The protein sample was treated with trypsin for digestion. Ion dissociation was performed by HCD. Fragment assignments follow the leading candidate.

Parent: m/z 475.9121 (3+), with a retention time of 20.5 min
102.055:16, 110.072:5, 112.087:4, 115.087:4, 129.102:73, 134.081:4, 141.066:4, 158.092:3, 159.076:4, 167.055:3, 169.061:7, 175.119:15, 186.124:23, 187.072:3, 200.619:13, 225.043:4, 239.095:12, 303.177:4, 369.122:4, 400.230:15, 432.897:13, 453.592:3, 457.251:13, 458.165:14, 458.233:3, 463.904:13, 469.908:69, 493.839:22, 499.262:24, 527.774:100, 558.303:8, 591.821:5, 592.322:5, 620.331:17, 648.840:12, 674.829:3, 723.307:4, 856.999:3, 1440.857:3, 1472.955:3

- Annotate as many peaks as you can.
  527.774 -> y11 2+, 469.908 -> parent-H2O 3+, 499.262 -> y10 2+, 186.124 -> int(GK), 620.331 -> y13 2+, 102.055 -> a1, 400.230 -> y4, 175.119 -> y1, 457.251 -> y5, 432.897 -> y14 3+, 200.619 -> y4 2+, 648.840 -> y14 2+, 558.303 -> y6, 169.061 -> b2-H2O, 592.322 -> y12 2+ M+1, 591.821 -> y12 2+, 303.177 -> y3, 159.076 -> a2, 112.087 -> immonium R-NH3, 158.092 -> y1-NH3, 187.072 -> b2

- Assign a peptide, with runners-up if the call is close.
  EGGKGPRGETGPAGR (prob. 99%)